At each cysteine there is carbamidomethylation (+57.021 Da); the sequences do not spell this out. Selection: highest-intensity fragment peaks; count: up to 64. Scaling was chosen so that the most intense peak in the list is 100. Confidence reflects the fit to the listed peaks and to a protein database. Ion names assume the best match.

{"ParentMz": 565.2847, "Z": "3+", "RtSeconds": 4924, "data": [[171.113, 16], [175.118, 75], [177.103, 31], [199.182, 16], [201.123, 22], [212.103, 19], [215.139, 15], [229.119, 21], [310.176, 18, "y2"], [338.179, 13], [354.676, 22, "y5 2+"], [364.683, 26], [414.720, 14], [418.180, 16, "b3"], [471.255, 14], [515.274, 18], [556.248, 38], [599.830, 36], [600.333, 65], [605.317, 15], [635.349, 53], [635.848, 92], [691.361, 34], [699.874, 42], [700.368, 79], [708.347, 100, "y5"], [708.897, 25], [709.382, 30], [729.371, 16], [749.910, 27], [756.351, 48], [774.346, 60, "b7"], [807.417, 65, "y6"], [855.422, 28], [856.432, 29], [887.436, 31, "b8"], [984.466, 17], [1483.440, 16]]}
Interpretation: CKELGADLVFNHYK
P(correct): 90%
Modified residues: only the fixed ones
Calculated mass: 1692.8294 Da
Precursor error: +1.7 ppm
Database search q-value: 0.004
Residues the ladder does not order: C1-E3, L4-D7, F10-H12, Y13-K14

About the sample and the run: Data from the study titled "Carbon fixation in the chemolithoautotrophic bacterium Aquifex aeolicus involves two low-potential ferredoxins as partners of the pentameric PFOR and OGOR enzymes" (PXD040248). The sample was prepared from Aquifex aeolicus. Sample details: strain: VF5; material: cells; medium: SME mineral medium with H2/CO2 and thiosulfate; time: late exponential phase; extract: soluble fraction. The protein sample was treated with trypsin for digestion. Instrument: Q Exactive; fragmentation: HCD.